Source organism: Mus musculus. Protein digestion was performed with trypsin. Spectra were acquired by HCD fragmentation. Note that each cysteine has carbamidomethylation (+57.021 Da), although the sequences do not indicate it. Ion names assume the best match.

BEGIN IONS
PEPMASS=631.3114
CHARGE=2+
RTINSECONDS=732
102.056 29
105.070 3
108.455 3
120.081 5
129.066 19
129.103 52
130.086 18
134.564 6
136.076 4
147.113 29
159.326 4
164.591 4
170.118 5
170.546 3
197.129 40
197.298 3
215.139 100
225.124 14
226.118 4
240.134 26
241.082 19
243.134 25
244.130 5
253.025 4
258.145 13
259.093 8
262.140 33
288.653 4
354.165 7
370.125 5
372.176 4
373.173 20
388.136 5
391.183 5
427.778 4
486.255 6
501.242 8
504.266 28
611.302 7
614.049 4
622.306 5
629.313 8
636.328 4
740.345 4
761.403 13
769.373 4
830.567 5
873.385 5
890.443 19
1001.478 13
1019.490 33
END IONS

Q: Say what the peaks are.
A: 147.113 y1, 262.140 y2, 391.183 y3, 504.266 y4, 761.403 y6, 890.443 y7, 1019.490 y8, 243.134 b2, 372.176 b3, 129.103 y1-H2O, 130.086 y1-NH3, 244.130 y2-H2O, 373.173 y3-H2O, 486.255 y4-H2O, 1001.478 y8-H2O, 501.242 y8-H2O^2+, 225.124 b2-H2O, 354.165 b3-H2O, 740.345 b6-H2O, 102.056 a1, 215.139 a2, 622.306 prec-H2O^2+, 240.134 internal EK-H2O, 241.082 internal EE-H2O, 258.145 internal EK, 259.093 internal EE, 370.125 internal EEE-H2O, 388.136 internal EEE

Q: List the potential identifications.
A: EIEEEKIEDK
Certainty: 98%